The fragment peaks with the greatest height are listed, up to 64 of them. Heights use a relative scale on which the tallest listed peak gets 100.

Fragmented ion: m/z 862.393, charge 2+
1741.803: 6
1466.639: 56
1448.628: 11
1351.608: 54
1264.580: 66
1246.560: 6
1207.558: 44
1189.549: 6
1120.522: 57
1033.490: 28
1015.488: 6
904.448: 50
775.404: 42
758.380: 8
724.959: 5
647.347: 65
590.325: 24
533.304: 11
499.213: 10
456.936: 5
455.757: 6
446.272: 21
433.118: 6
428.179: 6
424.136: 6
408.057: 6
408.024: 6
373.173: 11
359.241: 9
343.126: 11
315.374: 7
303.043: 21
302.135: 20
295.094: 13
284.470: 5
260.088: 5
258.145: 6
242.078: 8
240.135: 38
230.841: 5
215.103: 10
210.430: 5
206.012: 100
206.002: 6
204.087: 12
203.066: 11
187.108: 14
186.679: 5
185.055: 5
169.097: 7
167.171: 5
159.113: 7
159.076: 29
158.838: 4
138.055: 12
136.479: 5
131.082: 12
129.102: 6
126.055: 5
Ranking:
* ASVDSGSSEEQGGSSRAL | high
Modifications: none; Molecular formula: C66H110N22O32; Theoretical neutral mass: 1722.7656 Da; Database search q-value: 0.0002; Protein match: Polymeric immunoglobulin receptor (PIGR, P01833); Observed mass: 1722.771 Da; Cleavage: one end was not made by the enzyme; Stretches of unproven order: A1-S2, R16-L18
Interpreted peaks:
1741.803: 6 "unknown"
1466.639: 56 "y15"
1448.628: 11 "y15-H2O"
1351.608: 54 "y14"
1264.580: 66 "y13"
1246.560: 6 "y13-H2O"
1207.558: 44 "y12"
1189.549: 6 "y12-H2O"
1120.522: 57 "y11"
1033.490: 28 "y10"
1015.488: 6 "y10-H2O"
904.448: 50 "y9"
775.404: 42 "y8"
758.380: 8 "y8-NH3"
724.959: 5 "unknown"
647.347: 65 "y7"
590.325: 24 "y6"
533.304: 11 "y5"
499.213: 10 "b6-H2O"
456.936: 5 "unknown"
455.757: 6 "unknown"
446.272: 21 "y4"
433.118: 6 "unknown"
428.179: 6 "unknown"
424.136: 6 "unknown"
408.057: 6 "unknown"
408.024: 6 "unknown"
373.173: 11 "b4"
359.241: 9 "y3"
343.126: 11 "unknown"
315.374: 7 "unknown"
303.043: 21 "unknown"
302.135: 20 "SVD internal"
295.094: 13 "unknown"
284.470: 5 "unknown"
260.088: 5 "DSG internal"
258.145: 6 "b3"
242.078: 8 "DSG-H2O internal"
240.135: 38 "b3-H2O"
230.841: 5 "unknown"
215.103: 10 "VD internal"
210.430: 5 "unknown"
206.012: 100 "unknown"
206.002: 6 "unknown"
204.087: 12 "unknown"
203.066: 11 "DS internal"
187.108: 14 "SV internal"
186.679: 5 "unknown"
185.055: 5 "DS-H2O internal"
169.097: 7 "SV-H2O internal"
167.171: 5 "unknown"
159.113: 7 "SV-CO internal"
159.076: 29 "b2"
158.838: 4 "unknown"
138.055: 12 "unknown"
136.479: 5 "unknown"
131.082: 12 "a2"
129.102: 6 "unknown"
126.055: 5 "unknown"

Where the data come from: The sample under study is from Homo sapiens. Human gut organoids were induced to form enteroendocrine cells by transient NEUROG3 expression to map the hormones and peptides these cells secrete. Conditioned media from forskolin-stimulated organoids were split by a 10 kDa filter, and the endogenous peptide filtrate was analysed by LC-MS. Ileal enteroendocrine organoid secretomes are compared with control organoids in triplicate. Sample conditions: material: organoid conditioned medium; treatment: forskolin; dose: 10 µM; time: 24 h secretion after 5 days differentiation; extract: 10 kDa filtrate, endogenous peptides. The protease here was trypsin. Note that the data were acquired on Q Exactive HF with HCD fragmentation.